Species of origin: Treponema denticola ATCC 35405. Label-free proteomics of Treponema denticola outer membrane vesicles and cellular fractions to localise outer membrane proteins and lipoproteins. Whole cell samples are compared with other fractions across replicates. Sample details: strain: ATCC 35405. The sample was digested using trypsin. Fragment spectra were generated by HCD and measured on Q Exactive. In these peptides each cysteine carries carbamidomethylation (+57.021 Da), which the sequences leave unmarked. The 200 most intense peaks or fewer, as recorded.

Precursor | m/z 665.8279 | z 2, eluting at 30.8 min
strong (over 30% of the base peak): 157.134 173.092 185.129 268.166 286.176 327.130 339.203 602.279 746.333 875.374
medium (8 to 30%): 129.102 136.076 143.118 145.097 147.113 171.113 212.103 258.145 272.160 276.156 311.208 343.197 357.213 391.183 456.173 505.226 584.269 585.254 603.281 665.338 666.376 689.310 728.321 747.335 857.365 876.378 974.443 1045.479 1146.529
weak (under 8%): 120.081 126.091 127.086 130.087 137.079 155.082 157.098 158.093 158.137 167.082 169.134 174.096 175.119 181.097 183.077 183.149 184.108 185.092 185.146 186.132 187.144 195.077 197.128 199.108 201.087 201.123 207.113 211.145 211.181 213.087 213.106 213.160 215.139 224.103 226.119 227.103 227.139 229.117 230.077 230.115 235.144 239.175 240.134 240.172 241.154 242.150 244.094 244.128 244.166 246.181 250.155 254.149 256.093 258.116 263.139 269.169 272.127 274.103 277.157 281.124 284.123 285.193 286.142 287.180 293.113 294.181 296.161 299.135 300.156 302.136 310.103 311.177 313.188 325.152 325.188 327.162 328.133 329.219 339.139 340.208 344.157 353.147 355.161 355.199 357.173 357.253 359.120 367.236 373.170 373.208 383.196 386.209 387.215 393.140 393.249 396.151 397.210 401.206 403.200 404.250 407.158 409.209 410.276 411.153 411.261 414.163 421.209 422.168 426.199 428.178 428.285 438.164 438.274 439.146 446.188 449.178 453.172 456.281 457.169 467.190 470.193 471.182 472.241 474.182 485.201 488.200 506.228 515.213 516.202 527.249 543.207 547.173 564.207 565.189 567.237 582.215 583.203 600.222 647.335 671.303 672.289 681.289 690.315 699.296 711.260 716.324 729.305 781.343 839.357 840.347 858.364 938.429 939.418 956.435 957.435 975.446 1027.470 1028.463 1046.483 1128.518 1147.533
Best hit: AITAVEGSPNDEK
Est. probability: 99%
Modifications: none; Elemental formula: C55H91N15O23; Theoretical neutral mass: 1329.6412 Da; Backbone bonds with an ion: 11 of 12; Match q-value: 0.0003; Taxon: Treponema denticola; Observed mass: 1329.641 Da; Residues the ladder does not order: A1-I2
Peak assignments:
ion	m/z
y1	147.11
y2	276.16
y3	391.18
y4	505.23
y5	602.28
y6	689.31
y7	746.33
y8	875.37
y9	974.44
y10	1045.48
y11	1146.53
b2	185.13
b3	286.18
b4	357.21
b5	456.28
y1-H2O	129.10
y1-NH3	130.09
y2-H2O	258.15
y3-H2O	373.17
y4-NH3	488.20
y5-H2O	584.27
y5-NH3	585.25
y6-H2O	671.30
y6-NH3	672.29
y7-H2O	728.32
y7-NH3	729.31
y8-H2O	857.37
y9-H2O	956.44
y10-H2O	1027.47
y10-NH3	1028.46
y11-H2O	1128.52
b3-H2O	268.17
b4-H2O	339.20
b5-H2O	438.27
a2	157.13
a4	329.22
a5	428.29
int(AV-CO)	143.12
int(TA-CO)	145.10
int(TA-H2O)	155.08
int(SP-CO)	157.10
int(SP-H2O)	167.08
int(AV)	171.11
int(TA)	173.09
int(PN-CO)	184.11
int(SP)	185.09
int(IT-CO)	187.14
int(IT-H2O)	197.13
int(VE-CO)	201.12
int(PN)	212.10
int(IT)	215.14
int(VE)	229.12
int(ND)	230.08
int(TAV-H2O)	254.15
int(EGS-H2O)	256.09
int(TAV)	272.16
int(EGS)	274.10
int(SPN-H2O)	281.12
int(VEG)	286.14
int(SPN)	299.14
int(AVE)	300.16
int(PND)	327.13
int(NDE)	359.12
int(TAVE)	401.21
int(SPND)	414.16
int(PNDE)	456.17
a2 13C	158.14
int(TA) 13C	174.10
b2 13C	186.13
int(PN) 13C	213.11
b3-H2O 13C	269.17
y2 13C	277.16
b3 13C	287.18
int(PND) 13C	328.13
b4-H2O 13C	340.21
y4 13C	506.23
y5 13C	603.28
y6 13C	690.32
y7 13C	747.34
y8-H2O 13C	858.36
y8 13C	876.38
y9-H2O 13C	957.44
y9 13C	975.45
y10 13C	1046.48
y11 13C	1147.53